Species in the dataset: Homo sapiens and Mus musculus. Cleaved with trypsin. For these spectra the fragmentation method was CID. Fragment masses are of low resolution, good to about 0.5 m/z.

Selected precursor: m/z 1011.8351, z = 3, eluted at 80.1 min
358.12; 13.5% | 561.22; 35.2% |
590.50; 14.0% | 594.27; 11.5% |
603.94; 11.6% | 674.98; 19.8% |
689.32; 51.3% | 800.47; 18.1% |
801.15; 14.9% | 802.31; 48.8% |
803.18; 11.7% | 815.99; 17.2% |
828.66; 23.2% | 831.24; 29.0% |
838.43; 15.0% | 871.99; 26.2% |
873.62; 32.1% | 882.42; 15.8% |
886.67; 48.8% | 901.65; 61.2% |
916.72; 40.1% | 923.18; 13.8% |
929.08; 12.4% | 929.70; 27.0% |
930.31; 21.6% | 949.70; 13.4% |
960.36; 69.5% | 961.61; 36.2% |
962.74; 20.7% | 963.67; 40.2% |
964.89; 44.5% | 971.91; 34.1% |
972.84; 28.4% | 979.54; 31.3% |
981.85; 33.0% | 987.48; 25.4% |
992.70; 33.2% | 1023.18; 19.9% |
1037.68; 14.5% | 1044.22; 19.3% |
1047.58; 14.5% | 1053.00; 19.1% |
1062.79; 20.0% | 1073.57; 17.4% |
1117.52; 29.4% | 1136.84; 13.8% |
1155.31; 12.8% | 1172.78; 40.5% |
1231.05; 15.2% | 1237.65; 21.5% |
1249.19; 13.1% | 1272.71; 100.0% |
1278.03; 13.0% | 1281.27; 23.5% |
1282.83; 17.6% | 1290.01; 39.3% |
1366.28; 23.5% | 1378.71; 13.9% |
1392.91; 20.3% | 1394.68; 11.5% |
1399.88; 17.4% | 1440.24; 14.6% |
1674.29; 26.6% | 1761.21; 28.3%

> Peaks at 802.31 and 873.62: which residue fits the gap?
It works out to 71.31, which fits alanine (A) (residue mass 71.04).

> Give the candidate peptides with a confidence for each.
[TMT6plex]-QLAEEEPMDTDQGSTVLSAIQSEVAR, probability 99%

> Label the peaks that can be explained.
- y_5, 561.22
- y_6, 689.32
- b_5, 800.47
- y_7, 802.31
- y_7 isotope, 803.18
- b_13-H2O²⁺, 828.66
- y_16²⁺, 831.24
- b_14-H2O²⁺, 871.99
- y_8, 873.62
- b_6, 929.70
- y_9, 960.36
- b_16-H2O²⁺, 971.91
- b_17²⁺, 1037.68
- y_20-H2O²⁺, 1044.22
- y_20²⁺, 1053.00
- y_10, 1073.57
- y_21²⁺, 1117.52
- y_11, 1172.78
- b_9, 1272.71
- b_24²⁺, 1394.68
- y_14-H2O, 1399.88

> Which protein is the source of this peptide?
Ubiquitin carboxyl-terminal hydrolase isozyme L5 (Uchl5, Q9WUP7, Mus musculus), residues 241 to 266.

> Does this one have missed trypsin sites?
None present.

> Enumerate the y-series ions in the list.
y5, y6, y7, y8, y9, y10, y11, y16, y20 and y21.

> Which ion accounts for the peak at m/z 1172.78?
The ion at m/z 1172.78 is y_11, corresponding to the last 11 residues (VLSAIQSEVAR), charge 1+.